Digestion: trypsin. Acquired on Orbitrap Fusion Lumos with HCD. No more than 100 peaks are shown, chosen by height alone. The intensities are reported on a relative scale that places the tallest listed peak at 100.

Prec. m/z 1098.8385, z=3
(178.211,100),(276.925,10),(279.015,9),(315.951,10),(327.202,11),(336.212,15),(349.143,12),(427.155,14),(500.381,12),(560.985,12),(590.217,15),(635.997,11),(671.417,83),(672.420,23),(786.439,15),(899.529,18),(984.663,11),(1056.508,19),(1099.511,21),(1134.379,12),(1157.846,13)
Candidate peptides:
1. QGSGNFGYNAATGEYGDM[+15.9949]IEM[+15.9949]GILDPAKVTR 60%
Observed mass: 3293.494 Da
Matched peaks:
m/z 327.20: y6-H2O++
m/z 336.21: y6++
m/z 427.16: b5-NH3+
m/z 671.42: y6+
m/z 672.42: y6+ isotope
m/z 786.44: y7+
m/z 899.53: y8+